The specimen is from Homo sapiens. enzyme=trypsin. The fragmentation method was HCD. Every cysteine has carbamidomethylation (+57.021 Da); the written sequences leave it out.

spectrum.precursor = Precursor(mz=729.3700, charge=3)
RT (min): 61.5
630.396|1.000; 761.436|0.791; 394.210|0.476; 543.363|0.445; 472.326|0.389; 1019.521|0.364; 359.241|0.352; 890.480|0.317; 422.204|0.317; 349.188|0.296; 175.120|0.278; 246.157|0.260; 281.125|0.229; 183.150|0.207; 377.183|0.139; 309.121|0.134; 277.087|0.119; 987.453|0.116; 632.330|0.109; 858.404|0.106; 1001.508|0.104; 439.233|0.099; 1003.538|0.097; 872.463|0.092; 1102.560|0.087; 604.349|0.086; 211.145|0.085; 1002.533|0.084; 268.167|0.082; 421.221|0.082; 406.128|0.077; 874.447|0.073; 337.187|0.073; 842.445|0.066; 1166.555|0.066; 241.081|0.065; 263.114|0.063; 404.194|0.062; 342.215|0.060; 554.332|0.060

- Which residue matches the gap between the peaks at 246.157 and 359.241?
  The gap equals 113.084 and corresponds to leucine or isoleucine (L/I), which has a residue mass of 113.084.

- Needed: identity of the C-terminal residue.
  R, that is, arginine.

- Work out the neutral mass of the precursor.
  Using (m/z − 1.00728) × 3, the mass is 2185.088 Da.

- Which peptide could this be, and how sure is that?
    GNGPLPLGGSGLM(ox)EEMSALLAR, 99%

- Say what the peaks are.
  175.120 -> y1 | 246.157 -> y2 | 359.241 -> y3 | 472.326 -> y4 | 543.363 -> y5 | 630.396 -> y6 | 761.436 -> y7 | 890.480 -> y8 | 1019.521 -> y9 | 1166.555 -> y10 | 874.447 -> y17++ | 439.233 -> b5 | 342.215 -> y3-NH3 | 872.463 -> y8-H2O | 1001.508 -> y9-H2O | 1102.560 -> y10-CH4SO | 842.445 -> y17-CH4SO++ | 309.121 -> b4-NH3 | 421.221 -> b5-H2O | 422.204 -> b5-NH3 | 1002.533 -> b12-H2O | 183.150 -> internal PL-CO | 211.145 -> internal PL | 268.167 -> internal GPL | 277.087 -> internal M(ox)E | 406.128 -> internal M(ox)EE | 1003.538 -> b12-H2O M+1

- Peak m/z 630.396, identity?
  mz=630.396; ion=y6; description=the last 6 residues (SALLAR), charge 1+